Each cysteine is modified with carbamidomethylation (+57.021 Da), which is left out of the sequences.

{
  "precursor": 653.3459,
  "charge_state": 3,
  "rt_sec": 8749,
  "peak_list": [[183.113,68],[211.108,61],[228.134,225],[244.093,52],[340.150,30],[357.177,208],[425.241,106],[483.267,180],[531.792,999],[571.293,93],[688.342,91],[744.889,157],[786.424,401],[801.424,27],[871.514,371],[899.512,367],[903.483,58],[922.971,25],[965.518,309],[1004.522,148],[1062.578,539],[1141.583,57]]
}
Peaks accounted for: {"b2-NH3": 211.108, "b2": 228.134, "b3-NH3": 340.150, "b3": 357.177, "y10++": 571.293, "y12++": 688.342, "y13++": 744.889, "y14++": 801.424, "y8": 903.483, "y16++": 922.971, "y9": 1004.522, "y10": 1141.583}
What it could be:
  LNELLAYHTGQDLETIK | near certain, 99%
Elemental formula: C87H140N22O29
Precursor error: +0.1 ppm
Share of listed intensity explained: 26%
Bond coverage: 8 of 16
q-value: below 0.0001
Protein: ATP-dependent Clp protease proteolytic subunit (clpP, Q88KJ0)
Location: 166-182
Organism: Pseudomonas putida
Residues the ladder does not order: A6-Y7, G10-K17

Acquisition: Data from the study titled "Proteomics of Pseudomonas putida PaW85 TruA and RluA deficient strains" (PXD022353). The sample was sourced from Pseudomonas putida KT2440. Conditions of this sample: strain: PaW85 (KT2440 isogenic); material: whole cells; genotype: wild type; medium: M9 glucose + casamino acids; time: mid-log phase. The sample was digested using trypsin. The measurements were made on LTQ Orbitrap XL.